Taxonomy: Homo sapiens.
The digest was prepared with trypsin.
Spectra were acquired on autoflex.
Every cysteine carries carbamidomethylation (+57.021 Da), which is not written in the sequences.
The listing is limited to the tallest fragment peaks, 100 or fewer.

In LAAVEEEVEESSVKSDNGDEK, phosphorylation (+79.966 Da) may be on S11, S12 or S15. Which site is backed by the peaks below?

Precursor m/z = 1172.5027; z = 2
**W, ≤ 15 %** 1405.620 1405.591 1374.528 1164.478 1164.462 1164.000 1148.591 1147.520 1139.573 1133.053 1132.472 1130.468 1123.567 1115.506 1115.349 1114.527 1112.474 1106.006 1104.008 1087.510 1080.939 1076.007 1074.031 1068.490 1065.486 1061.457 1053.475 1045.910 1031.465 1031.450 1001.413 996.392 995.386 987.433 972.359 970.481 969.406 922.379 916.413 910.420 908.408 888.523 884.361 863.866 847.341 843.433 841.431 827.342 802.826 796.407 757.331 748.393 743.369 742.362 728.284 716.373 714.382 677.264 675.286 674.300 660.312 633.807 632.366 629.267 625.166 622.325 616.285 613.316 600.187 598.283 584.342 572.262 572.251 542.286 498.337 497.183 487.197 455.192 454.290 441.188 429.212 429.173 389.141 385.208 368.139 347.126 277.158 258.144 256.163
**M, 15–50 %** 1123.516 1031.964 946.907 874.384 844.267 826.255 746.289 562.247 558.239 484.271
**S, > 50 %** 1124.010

The peptide is LAAVEEEVEESSVKS[+79.9663]DNGDEK, with the modification on S15. The evidence from y7 at 844.267 and y8 at 972.359 fits S15 and not S12. y7 at 844.267 and y8 at 972.359 will fit S15 but will not fit S11.

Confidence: near certain, 99%
Marked peaks: 256.163 [b3], 258.144 [y2-H2O], 484.271 [b5], 487.197 [int(VEEE)], 562.247 [y5], 613.316 [b6], 677.264 [y6], 742.362 [b7], 746.289 [y7-H3PO4], 826.255 [y7-H2O], 841.431 [b8], 844.267 [y7], 874.384 [y8-H3PO4], 970.481 [b9], 972.359 [y8], 995.386 [y17²⁺], 1031.465 [y19-H3PO4²⁺], 1031.964 [y19-H3PO4²⁺+i], 1123.516 [prec-H3PO4²⁺], 1147.520 [y11-H3PO4], 1164.000 [prec-NH3²⁺], 1374.528 [y12], 1405.620 [y13-H3PO4]